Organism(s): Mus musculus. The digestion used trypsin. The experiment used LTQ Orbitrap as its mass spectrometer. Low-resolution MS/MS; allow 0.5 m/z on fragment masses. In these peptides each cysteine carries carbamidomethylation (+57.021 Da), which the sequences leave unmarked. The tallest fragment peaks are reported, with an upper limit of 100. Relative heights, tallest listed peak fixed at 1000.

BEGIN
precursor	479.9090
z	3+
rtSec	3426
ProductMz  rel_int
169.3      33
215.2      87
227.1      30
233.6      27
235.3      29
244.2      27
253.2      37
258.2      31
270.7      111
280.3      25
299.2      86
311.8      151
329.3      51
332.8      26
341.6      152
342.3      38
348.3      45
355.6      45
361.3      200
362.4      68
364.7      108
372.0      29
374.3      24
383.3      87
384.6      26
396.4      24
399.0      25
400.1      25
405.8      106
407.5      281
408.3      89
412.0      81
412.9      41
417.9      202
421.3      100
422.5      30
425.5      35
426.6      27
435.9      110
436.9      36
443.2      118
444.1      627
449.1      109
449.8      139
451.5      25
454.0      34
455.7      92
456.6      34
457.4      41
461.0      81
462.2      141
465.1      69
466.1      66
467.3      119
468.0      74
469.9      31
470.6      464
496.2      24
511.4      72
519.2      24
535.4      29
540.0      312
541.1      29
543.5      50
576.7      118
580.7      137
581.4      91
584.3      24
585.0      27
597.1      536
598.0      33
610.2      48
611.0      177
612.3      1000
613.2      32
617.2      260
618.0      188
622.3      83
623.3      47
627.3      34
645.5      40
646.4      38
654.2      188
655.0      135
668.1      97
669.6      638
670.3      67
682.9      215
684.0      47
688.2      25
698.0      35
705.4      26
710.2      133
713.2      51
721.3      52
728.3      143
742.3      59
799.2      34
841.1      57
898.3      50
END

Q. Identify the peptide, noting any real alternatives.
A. VDAMHGVMGPYVR(+6.02)
Confidence: confident
Next best: none close

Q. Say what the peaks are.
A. {"270.7": "y(4)^2", "299.2": "y(5)^2", "364.7": "y(6)^2", "412.0": "b(8)-H2O^2", "421.3": "b(8)^2", "443.2": "y(3)", "449.8": "b(9)^2", "540.0": "y(4)", "541.1": "y(4) 13C", "576.7": "y(10)^2", "597.1": "y(5)", "598.0": "y(5) 13C", "611.0": "b(6)", "612.3": "y(11)^2", "669.6": "y(12)^2", "710.2": "b(7)", "728.3": "y(6)", "841.1": "b(8)", "898.3": "b(9)"}

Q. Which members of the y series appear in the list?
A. y3, y4, y5, y6, y10, y11 and y12.

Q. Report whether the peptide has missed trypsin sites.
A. It has none.

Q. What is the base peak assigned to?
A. The peak at m/z 612.3 is assigned to y(11)^2, which represents the last 11 residues (AMHGVMGPYVR), charge 2+.

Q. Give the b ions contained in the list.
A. b6, b7, b8 and b9.